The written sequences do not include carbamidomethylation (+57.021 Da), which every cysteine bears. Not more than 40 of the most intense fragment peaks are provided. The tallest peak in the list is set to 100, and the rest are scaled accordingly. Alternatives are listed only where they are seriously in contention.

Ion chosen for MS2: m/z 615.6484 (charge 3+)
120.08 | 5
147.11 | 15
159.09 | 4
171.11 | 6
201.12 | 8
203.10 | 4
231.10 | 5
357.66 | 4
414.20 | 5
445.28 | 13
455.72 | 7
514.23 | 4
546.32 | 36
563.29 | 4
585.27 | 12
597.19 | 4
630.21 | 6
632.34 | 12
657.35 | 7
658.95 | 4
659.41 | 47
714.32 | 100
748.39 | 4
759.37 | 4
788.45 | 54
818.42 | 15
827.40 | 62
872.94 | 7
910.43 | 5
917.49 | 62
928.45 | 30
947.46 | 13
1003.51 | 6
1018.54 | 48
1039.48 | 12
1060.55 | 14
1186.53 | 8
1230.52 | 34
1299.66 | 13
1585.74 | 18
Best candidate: NRNEAELTEELTNAIK (confidence 99%)
Chemical formula: C76H129N23O30
Explained intensity: 77%
Cleavages seen: 11 of 15
Protein: Interferon-induced very large GTPase 1 (Gvin1, Q80SU7)
Residues: 1203-1218
Peak assignments:
y1 147.11
internal TE-CO 203.10
internal TE 231.10
b6²⁺ 357.66
b7²⁺ 414.20
y4 445.28
b8-H2O²⁺ 455.72
b4 514.23
y5 546.32
b5 585.27
y12-H2O²⁺ 657.35
y6 659.41
b6 714.32
y7 788.45
b7 827.40
b8-H2O 910.43
y8 917.49
b8 928.45
y9 1018.54
b9-H2O 1039.48
b10 1186.53
b14 1585.74

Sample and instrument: The sample material stems from Mus musculus. Sample conditions: material: CD4+ effector T cells; extract: Strep-Tactin affinity purification of PD-1 complexes. Protease for the digest: trypsin. Tandem mass spectra were obtained on Orbitrap Fusion Lumos. Fragments with a clear isotope pattern were recalculated as singly charged ions.